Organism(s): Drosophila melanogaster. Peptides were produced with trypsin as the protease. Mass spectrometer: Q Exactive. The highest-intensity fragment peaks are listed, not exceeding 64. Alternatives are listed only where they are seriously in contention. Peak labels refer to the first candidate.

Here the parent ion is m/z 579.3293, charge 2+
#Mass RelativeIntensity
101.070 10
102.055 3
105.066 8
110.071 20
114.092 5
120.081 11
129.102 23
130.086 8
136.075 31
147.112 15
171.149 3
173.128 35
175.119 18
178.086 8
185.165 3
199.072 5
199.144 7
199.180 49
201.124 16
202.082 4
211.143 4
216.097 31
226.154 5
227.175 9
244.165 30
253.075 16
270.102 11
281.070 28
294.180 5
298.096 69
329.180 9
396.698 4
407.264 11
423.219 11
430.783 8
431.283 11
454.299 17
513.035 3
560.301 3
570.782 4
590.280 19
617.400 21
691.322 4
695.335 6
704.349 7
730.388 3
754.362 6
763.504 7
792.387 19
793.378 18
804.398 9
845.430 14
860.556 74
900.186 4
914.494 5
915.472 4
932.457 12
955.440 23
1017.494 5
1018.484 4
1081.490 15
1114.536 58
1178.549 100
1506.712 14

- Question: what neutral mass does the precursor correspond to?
  1156.644 Da, which is the difference m/z − 1.00728 multiplied by 2.

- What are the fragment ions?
  147.11 -> y1 +K; 244.17 -> y2 +P; 454.30 -> y4 +PL; 763.50 -> y7 +PVL; 860.56 -> y8 +P; 430.78 -> y8++; 298.10 -> b2 +C(cam)H; 704.35 -> b6; 914.49 -> b8 +PL; 129.10 -> y1-H2O; 130.09 -> y1-NH3; 226.15 -> y2-H2O; 270.10 -> a2; 294.18 -> PPV internal; 407.26 -> PPVL internal; 617.40 -> PPVLPL internal; 110.07 -> immonium H

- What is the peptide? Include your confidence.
  C(cam)HPPVLPLPK
ID confidence: confident

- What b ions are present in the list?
  b2, b6 and b8.

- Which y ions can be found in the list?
  y1, y2, y4, y7 and y8.

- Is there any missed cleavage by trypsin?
  There are none.

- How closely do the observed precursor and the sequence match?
  The calculated m/z is 579.3286, so the error is +1.2 ppm.